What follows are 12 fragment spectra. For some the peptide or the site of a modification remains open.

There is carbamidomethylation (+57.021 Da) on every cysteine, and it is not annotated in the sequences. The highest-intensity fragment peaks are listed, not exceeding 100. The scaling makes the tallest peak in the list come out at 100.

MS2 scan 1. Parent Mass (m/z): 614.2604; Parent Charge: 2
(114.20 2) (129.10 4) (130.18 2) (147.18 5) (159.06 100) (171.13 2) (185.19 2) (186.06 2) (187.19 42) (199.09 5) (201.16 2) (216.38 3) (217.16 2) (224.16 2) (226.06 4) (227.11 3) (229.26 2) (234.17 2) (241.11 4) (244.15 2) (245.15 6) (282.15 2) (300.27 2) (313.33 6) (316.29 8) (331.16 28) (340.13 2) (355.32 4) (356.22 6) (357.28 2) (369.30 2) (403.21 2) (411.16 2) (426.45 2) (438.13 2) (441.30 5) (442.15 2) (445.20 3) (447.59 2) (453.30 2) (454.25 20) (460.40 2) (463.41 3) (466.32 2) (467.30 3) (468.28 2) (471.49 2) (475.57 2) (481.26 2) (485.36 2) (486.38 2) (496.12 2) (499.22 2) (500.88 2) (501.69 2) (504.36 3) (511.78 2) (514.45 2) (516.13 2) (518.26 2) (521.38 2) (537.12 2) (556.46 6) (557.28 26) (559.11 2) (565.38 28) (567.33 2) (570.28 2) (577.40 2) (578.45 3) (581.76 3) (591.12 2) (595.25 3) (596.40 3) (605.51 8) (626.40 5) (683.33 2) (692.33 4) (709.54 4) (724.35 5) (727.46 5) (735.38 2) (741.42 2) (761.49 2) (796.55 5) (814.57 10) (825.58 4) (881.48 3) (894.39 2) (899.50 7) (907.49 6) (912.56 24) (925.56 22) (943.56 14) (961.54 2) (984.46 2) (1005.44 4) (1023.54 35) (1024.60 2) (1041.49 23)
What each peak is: 147.18 = y(1) | 234.17 = y(2) | 331.16 = y(3) | 557.28 = y(5) | 724.35 = y(6) | 912.56 = y(8) | 1041.49 = y(9) | 187.19 = b(2) | 316.29 = b(3) | 403.21 = b(4) | 504.36 = b(5) | 129.10 = y(1)-H2O | 313.33 = y(3)-H2O | 626.40 = y(6)-H3PO4 | 727.46 = y(7)-H3PO4 | 814.57 = y(8)-H3PO4 | 943.56 = y(9)-H3PO4 | 159.06 = a(2) | 565.38 = p-H3PO4 2+
Candidate: SVESTS(ph)PEPSK (prob. 98%)
Formula: C47H79N12O24P
Monoisotopic mass: 1226.5068 Da

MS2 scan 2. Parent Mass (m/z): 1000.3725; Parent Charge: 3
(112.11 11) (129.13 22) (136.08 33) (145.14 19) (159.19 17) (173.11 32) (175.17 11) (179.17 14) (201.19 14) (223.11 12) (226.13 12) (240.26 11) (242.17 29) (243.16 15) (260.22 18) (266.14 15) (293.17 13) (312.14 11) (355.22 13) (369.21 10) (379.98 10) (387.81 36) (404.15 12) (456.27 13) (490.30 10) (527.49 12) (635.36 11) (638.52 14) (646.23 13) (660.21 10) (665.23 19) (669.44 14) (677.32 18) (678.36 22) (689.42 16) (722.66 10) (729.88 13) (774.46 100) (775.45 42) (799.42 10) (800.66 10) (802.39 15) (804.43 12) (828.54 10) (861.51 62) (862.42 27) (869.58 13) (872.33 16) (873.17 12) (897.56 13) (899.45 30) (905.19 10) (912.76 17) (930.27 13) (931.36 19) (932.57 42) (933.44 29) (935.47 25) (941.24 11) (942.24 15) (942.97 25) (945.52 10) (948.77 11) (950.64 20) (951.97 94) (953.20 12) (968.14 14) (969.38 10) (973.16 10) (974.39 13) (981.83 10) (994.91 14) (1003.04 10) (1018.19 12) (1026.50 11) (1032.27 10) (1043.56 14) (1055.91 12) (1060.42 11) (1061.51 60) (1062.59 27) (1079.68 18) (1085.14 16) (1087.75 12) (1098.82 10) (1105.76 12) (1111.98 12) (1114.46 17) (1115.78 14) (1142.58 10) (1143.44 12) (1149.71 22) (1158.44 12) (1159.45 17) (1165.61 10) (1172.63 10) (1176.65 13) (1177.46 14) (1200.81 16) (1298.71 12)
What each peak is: 175.17 = y(1) | 404.15 = y(3) | 677.32 = y(6) | 774.46 = y(7) | 387.81 = y(7) 2+ | 861.51 = y(8) | 932.57 = y(9) | 1061.51 = y(10) | 1177.46 = y(21) 2+ | 266.14 = b(4) 2+ | 646.23 = b(5) | 1158.44 = b(9) | 1298.71 = b(23) 2+ | 1043.56 = y(10)-H2O | 802.39 = b(7)-H3PO4 | 931.36 = b(8)-H3PO4 | 1060.42 = b(9)-H3PO4 | 638.52 = b(11)-H3PO4 2+ | 872.33 = a(7) | 968.14 = p-H3PO4 3+ | 136.08 = immonium Y | 775.45 = y(7) M+1 | 862.42 = y(8) M+1 | 933.44 = y(9) M+1 | 1062.59 = y(10) M+1
Candidate: HDYDDS(ph)SEEQSAEDSYEASPGSETQR (prob. 50%); HDYDDSS(ph)EEQSAEDSYEASPGSETQR (prob. 45%)
The site of the modification is ambiguous.

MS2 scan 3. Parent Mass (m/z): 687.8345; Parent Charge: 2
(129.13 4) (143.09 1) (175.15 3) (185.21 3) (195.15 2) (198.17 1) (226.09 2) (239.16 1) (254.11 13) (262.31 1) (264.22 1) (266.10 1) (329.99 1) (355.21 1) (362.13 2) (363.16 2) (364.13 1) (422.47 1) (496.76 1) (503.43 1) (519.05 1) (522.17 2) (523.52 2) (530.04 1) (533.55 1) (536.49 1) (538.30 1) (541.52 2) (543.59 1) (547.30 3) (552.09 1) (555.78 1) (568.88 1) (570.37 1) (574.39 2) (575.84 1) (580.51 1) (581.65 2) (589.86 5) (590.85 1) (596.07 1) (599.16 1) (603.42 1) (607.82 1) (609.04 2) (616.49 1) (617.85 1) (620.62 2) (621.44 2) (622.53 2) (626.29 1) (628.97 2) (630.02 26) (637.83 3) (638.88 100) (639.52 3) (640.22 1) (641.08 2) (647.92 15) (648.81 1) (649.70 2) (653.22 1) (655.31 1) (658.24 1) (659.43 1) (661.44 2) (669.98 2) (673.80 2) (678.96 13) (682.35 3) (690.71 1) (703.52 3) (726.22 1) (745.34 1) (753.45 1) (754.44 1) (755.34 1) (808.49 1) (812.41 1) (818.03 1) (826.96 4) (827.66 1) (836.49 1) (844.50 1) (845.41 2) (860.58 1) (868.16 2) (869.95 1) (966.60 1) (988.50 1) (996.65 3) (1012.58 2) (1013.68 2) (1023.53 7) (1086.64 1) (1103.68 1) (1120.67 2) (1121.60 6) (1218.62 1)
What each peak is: 175.15 = y(1) | 703.52 = y(6) | 1121.60 = y(10) | 254.11 = b(2) | 1023.53 = y(10)-H3PO4 | 1120.67 = y(11)-H3PO4 | 129.13 = a(1) | 638.88 = p-H3PO4 2+ | 678.96 = p-H2O 2+
Candidate: RPGHGS(ph)LTNISR (prob. 95%)
Formula: C53H92N21O20P
Monoisotopic mass: 1373.6565 Da

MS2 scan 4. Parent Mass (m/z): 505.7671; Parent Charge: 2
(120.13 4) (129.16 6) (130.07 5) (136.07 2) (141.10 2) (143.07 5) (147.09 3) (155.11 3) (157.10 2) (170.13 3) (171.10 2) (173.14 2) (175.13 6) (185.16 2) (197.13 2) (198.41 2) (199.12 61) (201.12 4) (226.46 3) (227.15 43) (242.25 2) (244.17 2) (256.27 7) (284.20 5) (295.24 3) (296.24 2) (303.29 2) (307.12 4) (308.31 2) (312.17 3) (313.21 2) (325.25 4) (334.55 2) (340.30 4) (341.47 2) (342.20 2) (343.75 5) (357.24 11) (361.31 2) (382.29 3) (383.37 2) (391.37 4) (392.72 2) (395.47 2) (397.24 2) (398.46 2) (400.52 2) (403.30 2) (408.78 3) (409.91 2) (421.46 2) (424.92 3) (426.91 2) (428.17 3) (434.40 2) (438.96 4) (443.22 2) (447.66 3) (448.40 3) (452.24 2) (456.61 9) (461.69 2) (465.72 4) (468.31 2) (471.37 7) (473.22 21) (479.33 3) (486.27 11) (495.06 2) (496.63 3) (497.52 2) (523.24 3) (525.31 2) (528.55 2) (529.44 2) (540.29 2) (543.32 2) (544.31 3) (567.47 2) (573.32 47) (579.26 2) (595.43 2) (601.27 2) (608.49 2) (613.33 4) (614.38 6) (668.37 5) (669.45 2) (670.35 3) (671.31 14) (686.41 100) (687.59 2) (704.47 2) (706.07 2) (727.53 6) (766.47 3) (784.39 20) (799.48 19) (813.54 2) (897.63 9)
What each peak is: 175.13 = y(1) | 391.37 = y(3) | 671.31 = y(5) | 784.39 = y(6) | 897.63 = y(7) | 227.15 = b(2) | 340.30 = b(3) | 540.29 = y(4)-H2O | 573.32 = y(5)-H3PO4 | 686.41 = y(6)-H3PO4 | 766.47 = y(6)-H2O | 799.48 = y(7)-H3PO4 | 199.12 = a(2) | 456.61 = p-H3PO4 2+ | 687.59 = y(6)-H3PO4 M+1
Candidate: LLLLS(ph)DTR (prob. 55%); LLLLSDT(ph)R (prob. 15%); something else (prob. 30%)
The site of the modification is ambiguous.

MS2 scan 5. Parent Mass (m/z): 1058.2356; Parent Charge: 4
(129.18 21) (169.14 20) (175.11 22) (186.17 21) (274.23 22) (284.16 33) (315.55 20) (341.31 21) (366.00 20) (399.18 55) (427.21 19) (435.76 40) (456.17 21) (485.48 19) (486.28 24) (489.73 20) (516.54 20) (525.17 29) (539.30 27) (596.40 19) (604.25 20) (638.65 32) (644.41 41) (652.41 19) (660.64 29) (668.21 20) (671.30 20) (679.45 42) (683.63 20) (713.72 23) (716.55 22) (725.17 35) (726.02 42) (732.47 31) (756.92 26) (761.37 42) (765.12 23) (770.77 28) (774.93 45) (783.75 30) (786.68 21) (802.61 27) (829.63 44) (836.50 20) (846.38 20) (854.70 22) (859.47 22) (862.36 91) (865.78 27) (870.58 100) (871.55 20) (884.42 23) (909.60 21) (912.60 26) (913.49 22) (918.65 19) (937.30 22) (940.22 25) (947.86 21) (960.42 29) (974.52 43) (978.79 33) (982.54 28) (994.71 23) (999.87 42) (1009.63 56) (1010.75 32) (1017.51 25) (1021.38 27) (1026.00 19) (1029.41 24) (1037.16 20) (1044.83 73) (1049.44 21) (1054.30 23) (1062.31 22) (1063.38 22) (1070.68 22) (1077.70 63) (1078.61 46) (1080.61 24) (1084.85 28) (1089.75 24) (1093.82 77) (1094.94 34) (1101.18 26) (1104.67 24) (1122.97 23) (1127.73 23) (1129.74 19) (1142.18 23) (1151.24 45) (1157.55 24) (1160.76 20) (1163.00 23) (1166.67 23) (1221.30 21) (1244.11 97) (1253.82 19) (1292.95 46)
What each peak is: none made
Candidate: unidentified

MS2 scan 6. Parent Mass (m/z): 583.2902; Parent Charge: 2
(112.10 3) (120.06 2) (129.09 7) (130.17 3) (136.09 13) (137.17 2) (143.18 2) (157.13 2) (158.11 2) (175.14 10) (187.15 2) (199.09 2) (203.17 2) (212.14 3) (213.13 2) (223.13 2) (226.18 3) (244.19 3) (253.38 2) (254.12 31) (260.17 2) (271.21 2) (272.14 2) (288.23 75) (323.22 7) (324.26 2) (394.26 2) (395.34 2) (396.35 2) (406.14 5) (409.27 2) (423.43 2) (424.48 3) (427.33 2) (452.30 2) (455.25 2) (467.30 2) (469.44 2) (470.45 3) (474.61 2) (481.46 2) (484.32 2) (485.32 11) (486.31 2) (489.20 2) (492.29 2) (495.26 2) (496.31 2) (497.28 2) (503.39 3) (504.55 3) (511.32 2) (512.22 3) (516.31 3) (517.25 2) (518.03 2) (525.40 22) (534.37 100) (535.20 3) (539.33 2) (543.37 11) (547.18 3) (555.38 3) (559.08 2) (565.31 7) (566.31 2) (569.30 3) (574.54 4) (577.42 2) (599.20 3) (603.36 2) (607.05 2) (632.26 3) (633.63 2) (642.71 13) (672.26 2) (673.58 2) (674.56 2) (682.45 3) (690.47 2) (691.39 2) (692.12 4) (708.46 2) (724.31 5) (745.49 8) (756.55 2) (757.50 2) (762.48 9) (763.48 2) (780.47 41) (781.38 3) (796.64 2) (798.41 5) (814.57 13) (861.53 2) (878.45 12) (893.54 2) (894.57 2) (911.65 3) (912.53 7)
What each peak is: 175.14 = y(1) | 288.23 = y(2) | 516.31 = y(4) | 745.49 = y(7) | 912.53 = y(8) | 254.12 = b(2) | 878.45 = b(8) | 157.13 = y(1)-H2O | 814.57 = y(8)-H3PO4 | 323.22 = b(3)-H3PO4 | 394.26 = b(4)-H3PO4 | 632.26 = b(6)-H2O | 780.47 = b(8)-H3PO4 | 893.54 = b(9)-H3PO4 | 129.09 = a(1) | 226.18 = a(2) | 534.37 = p-H3PO4 2+ | 781.38 = b(8)-H3PO4 M+1
Candidate: RPS(ph)AASIDLR (prob. 98%)
Formula: C45H81N16O18P
Monoisotopic mass: 1164.5652 Da

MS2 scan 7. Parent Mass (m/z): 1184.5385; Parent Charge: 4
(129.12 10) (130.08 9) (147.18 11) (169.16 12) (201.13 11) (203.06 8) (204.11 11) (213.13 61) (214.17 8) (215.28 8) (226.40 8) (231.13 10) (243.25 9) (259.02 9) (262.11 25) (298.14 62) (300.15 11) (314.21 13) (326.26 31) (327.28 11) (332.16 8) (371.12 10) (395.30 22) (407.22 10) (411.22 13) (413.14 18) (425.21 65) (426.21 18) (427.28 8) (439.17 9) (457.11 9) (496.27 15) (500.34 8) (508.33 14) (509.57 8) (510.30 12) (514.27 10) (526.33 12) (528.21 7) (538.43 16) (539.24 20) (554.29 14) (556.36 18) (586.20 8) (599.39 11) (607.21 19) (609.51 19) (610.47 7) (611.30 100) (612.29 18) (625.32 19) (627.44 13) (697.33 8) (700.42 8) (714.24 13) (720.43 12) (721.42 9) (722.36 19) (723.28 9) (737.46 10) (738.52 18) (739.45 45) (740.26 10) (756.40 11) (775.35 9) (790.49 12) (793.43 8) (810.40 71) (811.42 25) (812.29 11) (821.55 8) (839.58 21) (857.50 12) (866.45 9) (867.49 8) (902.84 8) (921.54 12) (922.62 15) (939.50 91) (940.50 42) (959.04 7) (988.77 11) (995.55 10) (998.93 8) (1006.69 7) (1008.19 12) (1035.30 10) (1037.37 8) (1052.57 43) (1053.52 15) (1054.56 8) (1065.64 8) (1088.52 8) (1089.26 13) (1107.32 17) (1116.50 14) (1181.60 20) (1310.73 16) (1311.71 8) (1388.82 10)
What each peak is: none made
Candidate: unidentified

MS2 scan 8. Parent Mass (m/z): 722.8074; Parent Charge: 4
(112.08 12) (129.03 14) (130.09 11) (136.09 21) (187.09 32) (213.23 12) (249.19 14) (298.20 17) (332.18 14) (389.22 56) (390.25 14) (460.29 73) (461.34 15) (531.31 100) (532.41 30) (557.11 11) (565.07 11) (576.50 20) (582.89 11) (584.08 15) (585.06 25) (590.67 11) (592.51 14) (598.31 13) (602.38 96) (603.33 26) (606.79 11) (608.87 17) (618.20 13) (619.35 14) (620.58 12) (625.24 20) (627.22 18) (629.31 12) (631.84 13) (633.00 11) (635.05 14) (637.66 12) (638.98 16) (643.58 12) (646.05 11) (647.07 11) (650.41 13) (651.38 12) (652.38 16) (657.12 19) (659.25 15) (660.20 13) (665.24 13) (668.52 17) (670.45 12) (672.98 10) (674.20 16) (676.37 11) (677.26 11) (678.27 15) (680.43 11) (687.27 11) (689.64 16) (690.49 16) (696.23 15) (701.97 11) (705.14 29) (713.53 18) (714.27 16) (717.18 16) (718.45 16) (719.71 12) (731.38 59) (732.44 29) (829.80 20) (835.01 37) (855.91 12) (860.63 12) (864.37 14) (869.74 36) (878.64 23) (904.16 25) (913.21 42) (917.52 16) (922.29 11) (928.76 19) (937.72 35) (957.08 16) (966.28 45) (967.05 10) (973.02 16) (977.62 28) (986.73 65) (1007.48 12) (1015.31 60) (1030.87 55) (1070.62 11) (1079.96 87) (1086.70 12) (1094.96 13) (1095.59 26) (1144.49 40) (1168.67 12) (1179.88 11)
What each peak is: 332.18 = y(4) | 389.22 = y(5) | 460.29 = y(6) | 531.31 = y(7) | 602.38 = y(8) | 731.38 = y(9) | 917.52 = y(11) | 213.23 = b(2) | 835.01 = b(13) 2+ | 878.64 = b(14) 2+ | 986.73 = b(16) 2+ | 1015.31 = b(17) 2+ | 937.72 = b(16)-H3PO4 2+ | 966.28 = b(17)-H3PO4 2+ | 1030.87 = b(18)-H3PO4 2+ | 1094.96 = b(19)-H3PO4 2+ | 390.25 = y(5) M+1 | 461.34 = y(6) M+1 | 532.41 = y(7) M+1 | 603.33 = y(8) M+1 | 732.44 = y(9) M+1
Candidate: LVEDERS(ph)DREETESSEGEEAAAGGGAK (prob. 95%)
Formula: C110H179N34O55P
Monoisotopic mass: 2887.1993 Da

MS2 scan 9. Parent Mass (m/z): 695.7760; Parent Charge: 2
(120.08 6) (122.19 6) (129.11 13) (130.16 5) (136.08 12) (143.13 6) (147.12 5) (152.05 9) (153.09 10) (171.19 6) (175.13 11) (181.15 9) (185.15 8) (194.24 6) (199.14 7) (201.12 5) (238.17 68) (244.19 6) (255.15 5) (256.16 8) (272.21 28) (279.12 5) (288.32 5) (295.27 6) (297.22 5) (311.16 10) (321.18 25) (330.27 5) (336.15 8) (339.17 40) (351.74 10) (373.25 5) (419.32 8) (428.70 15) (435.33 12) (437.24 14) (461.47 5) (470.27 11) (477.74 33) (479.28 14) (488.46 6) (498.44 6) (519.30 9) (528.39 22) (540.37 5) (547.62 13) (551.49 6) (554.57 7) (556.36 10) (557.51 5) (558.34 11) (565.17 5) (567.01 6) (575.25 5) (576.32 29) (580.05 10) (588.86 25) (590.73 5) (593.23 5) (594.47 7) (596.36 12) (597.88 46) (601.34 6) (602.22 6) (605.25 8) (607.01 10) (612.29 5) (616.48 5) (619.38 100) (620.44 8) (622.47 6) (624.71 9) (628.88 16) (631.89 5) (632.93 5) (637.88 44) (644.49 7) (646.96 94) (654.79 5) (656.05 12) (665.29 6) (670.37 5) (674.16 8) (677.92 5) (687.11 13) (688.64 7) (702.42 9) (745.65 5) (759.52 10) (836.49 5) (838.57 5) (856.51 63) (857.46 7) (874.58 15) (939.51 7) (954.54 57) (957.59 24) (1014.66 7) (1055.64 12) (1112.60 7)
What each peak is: 175.13 = y(1) | 272.21 = y(2) | 435.33 = y(3) | 619.38 = y(5) | 954.54 = y(8) | 477.74 = y(8) 2+ | 1055.64 = y(9) | 528.39 = y(9) 2+ | 1112.60 = y(10) | 605.25 = y(11) 2+ | 279.12 = b(2) | 336.15 = b(3) | 437.24 = b(4) | 255.15 = y(2)-NH3 | 601.34 = y(5)-H2O | 702.42 = y(6)-H3PO4 | 351.74 = y(6)-H3PO4 2+ | 759.52 = y(7)-H3PO4 | 856.51 = y(8)-H3PO4 | 957.59 = y(9)-H3PO4 | 479.28 = y(9)-H3PO4 2+ | 1014.66 = y(10)-H3PO4 | 556.36 = y(11)-H3PO4 2+ | 181.15 = b(2)-H3PO4 | 238.17 = b(3)-H3PO4 | 339.17 = b(4)-H3PO4 | 419.32 = b(4)-H2O | 646.96 = p-H3PO4 2+ | 687.11 = p-H2O 2+ | 136.08 = immonium Y | 620.44 = y(5) M+1
Candidate: T(ph)PGTPGT(ph)PSYPR (prob. 95%)
Formula: C54H85N15O24P2
Monoisotopic mass: 1389.5367 Da

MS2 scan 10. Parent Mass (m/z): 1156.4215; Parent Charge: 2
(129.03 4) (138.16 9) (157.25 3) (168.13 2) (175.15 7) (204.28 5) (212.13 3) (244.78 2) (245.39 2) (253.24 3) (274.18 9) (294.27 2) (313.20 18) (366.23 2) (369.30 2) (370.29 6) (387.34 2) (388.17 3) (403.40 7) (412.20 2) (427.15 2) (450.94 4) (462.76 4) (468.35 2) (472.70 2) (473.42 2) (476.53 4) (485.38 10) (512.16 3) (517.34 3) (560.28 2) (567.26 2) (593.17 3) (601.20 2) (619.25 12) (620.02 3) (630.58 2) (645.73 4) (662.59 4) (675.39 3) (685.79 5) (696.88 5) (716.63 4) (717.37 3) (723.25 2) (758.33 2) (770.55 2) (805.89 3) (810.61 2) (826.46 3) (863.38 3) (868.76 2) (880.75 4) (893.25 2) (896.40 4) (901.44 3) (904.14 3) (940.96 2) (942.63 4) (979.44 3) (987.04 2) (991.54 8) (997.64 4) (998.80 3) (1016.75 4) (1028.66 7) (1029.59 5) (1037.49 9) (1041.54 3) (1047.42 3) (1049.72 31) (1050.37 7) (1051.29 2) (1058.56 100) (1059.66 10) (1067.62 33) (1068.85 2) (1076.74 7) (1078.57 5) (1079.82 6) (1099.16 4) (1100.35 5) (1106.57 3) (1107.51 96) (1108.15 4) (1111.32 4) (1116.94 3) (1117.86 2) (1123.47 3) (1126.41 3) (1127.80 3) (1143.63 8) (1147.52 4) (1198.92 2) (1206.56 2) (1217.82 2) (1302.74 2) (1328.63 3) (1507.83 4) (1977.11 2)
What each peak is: 175.15 = y(1) | 274.18 = y(2) | 403.40 = y(3) | 313.20 = b(2) | 370.29 = b(3) | 485.38 = b(4) | 1126.41 = b(9) | 157.25 = y(1)-H2O | 601.20 = y(5)-H3PO4 | 717.37 = y(12)-H3PO4 2+ | 991.54 = y(16)-H2O 2+ | 468.35 = b(4)-NH3 | 979.44 = b(8)-H2O | 1143.63 = b(10)-H3PO4 | 1107.51 = p-H3PO4 2+ | 1147.52 = p-H2O 2+
Candidate: RRGDS(ph)ESEEDEQDS(ph)EEVR (prob. 65%); RRGDS(ph)ES(ph)EEDEQDSEEVR (prob. 20%); RRGDSES(ph)EEDEQDS(ph)EEVR (prob. 15%)
The site of the modification is ambiguous.

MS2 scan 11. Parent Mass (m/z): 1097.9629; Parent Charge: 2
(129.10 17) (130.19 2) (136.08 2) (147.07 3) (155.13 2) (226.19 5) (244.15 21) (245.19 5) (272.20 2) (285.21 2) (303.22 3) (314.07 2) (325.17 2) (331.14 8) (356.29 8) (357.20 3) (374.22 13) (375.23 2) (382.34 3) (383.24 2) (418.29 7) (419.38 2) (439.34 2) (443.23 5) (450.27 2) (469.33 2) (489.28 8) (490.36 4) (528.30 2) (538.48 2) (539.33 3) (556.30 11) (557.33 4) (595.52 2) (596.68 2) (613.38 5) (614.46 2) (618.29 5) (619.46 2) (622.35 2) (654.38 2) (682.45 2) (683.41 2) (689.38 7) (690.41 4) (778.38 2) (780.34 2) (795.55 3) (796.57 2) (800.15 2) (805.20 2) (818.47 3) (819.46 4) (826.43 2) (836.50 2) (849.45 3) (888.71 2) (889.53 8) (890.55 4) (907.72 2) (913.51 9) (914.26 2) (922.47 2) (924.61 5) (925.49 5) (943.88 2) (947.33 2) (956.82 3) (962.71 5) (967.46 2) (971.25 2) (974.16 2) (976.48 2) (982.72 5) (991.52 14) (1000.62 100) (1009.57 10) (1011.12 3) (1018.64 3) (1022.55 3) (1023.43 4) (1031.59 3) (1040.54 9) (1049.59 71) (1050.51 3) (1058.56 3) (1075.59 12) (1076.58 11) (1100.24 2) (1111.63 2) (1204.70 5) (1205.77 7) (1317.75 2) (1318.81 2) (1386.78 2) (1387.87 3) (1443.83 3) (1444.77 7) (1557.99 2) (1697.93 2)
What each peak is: 244.15 = y(2) | 331.14 = y(3) | 418.29 = y(4) | 489.28 = y(5) | 618.29 = y(6) | 689.38 = y(7) | 818.47 = y(8) | 889.53 = y(9) | 1018.64 = y(10) | 1075.59 = y(11) | 1204.70 = y(12) | 1317.75 = y(13) | 1011.12 = y(19) 2+ | 303.22 = b(3) | 374.22 = b(4) | 991.52 = b(9) | 129.10 = y(1)-H2O | 226.19 = y(2)-H2O | 1058.56 = y(11)-NH3 | 1386.78 = y(14)-H3PO4 | 1443.83 = y(15)-H3PO4 | 285.21 = b(3)-H2O | 356.29 = b(4)-H2O | 443.23 = b(5)-H3PO4 | 556.30 = b(6)-H3PO4 | 613.38 = b(7)-H3PO4 | 780.34 = b(8)-H3PO4 | 1022.55 = b(10)-H3PO4 | 375.23 = b(4) M+1 | 419.38 = y(4) M+1 | 557.33 = b(6)-H3PO4 M+1 | 614.46 = b(7)-H3PO4 M+1 | 619.46 = y(6) M+1 | 690.41 = y(7) M+1 | 890.55 = y(9) M+1 | 1318.81 = y(13) M+1
Candidate: SSKAS(ph)LGS(ph)LEGEAEAEASSPK (prob. 95%)
Formula: C83H141N23O42P2
Monoisotopic mass: 2193.9080 Da

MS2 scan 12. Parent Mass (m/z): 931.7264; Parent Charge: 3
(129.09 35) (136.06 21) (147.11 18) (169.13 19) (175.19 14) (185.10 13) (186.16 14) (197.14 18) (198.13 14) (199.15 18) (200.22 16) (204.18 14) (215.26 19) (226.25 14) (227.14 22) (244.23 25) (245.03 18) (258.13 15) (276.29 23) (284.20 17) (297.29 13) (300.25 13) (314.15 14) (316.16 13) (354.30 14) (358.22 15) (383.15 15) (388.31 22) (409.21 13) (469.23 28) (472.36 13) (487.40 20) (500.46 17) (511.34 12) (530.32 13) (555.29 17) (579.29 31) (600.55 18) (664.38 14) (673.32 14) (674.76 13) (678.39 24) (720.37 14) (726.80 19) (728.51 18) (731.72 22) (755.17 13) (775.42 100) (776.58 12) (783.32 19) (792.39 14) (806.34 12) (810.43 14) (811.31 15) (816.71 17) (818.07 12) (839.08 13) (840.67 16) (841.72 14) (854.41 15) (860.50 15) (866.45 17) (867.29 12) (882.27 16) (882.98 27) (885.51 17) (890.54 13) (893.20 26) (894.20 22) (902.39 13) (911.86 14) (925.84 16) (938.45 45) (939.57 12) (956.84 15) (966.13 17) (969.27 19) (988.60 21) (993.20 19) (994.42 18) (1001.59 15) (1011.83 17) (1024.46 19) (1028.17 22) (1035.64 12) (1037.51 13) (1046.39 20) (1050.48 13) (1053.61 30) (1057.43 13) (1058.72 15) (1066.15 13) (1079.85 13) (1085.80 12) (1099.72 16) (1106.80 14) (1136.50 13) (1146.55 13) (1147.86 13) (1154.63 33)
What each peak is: 175.19 = y(1) | 276.29 = y(2) | 579.29 = y(5) | 678.39 = y(6) | 775.42 = y(7) | 938.45 = y(8) | 1053.61 = y(9) | 1154.63 = y(10) | 487.40 = b(4) | 902.39 = b(8) | 1058.72 = b(18) 2+ | 469.23 = b(4)-H2O | 215.26 = a(2) | 136.06 = immonium Y | 776.58 = y(7) M+1 | 939.57 = y(8) M+1
Candidate: EIEDLSQSQS(ph)PESETDYPVSTDTR (prob. 60%); EIEDLSQSQSPES(ph)ETDYPVSTDTR (prob. 25%)
The site of the modification is ambiguous.

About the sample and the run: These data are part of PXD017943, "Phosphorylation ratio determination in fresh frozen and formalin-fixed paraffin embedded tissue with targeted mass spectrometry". The specimen is from Homo sapiens. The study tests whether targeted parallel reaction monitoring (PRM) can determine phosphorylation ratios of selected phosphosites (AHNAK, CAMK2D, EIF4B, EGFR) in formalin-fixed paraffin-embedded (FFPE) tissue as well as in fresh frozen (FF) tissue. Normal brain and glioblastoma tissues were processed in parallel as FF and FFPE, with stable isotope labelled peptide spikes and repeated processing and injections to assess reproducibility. Spectra from Orbitrap Fusion Lumos. Fragment tolerance: 0.5 m/z.